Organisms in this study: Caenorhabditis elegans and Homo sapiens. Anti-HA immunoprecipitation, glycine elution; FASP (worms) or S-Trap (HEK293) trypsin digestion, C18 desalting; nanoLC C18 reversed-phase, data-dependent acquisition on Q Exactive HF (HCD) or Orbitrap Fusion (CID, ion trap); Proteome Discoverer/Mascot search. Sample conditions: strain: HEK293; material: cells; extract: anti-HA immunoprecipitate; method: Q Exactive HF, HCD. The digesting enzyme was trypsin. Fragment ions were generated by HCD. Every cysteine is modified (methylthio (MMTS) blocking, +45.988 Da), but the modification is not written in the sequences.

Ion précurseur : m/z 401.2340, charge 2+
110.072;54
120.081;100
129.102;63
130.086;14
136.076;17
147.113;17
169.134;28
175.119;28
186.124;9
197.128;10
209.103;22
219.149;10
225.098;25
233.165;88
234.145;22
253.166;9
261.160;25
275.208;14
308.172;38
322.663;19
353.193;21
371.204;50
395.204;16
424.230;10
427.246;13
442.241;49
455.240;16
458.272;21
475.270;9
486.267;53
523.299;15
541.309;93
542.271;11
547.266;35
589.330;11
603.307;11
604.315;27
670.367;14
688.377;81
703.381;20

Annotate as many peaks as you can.
mz,ion
110.072,immonium H
120.081,immonium F
129.102,y1-18
130.086,y1-17
147.113,y1
209.103,internal AH
225.098,internal HS
233.165,a2
234.145,y2
261.160,b2
308.172,internal VAH
353.193,y3-18
371.204,y3
395.204,internal VAHS
424.230,y4-18
442.241,y4
455.240,internal FVAH
523.299,y5-18
541.309,y5
670.367,y6-18
688.377,y6

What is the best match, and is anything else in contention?
IFVAHSK
Probability: 99%

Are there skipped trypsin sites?
It has none.

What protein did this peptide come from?
Enhancer of filamentation 1 (NEDD9, Q14511, Homo sapiens), residues 741 to 747; the same sequence is also encoded elsewhere (other genes: 1).

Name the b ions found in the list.
b2.

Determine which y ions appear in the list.
y1, y2, y3, y4, y5 and y6.